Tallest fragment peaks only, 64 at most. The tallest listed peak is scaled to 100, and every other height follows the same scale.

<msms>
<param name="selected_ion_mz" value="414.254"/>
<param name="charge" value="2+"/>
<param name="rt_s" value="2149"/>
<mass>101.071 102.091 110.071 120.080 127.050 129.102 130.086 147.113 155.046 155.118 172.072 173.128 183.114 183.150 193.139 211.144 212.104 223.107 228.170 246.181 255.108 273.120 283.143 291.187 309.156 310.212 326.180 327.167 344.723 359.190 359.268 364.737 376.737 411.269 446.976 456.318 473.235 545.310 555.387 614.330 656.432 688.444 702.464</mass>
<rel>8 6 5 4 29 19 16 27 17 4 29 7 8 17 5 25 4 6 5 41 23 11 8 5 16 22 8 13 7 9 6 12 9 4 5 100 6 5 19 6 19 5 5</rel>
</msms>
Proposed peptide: GNTVPIVK 99%
Modifications: none
Calculated monoisotopic mass: 826.4913 Da
Share of listed intensity explained: 67%
Bond coverage: 6 of 7
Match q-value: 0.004
Taxon: Ramazzottius varieornatus
Termini: one end was not made by the enzyme
Fragment assignments: 147.113 is y1 +K, 246.181 is y2 +V, 359.268 is y3 +I, 456.318 is y4 +P, 555.387 is y5 +V, 656.432 is y6 +T, 172.072 is b2 +GN, 273.120 is b3 +T, 129.102 is y1-H2O, 130.086 is y1-NH3, 228.170 is y2-H2O, 376.737 is y7-H2O++, 155.046 is b2-NH3, 255.108 is b3-H2O, 183.150 is internal PI-CO, 211.144 is internal PI, 310.212 is internal VPI

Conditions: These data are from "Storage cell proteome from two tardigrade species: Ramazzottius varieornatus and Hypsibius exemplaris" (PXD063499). Species in the dataset: Ramazzottius varieornatus and Hypsibius exemplaris. Cleaved with trypsin. The mass spectrometer used was Orbitrap Exploris 480, with HCD as the fragmentation method.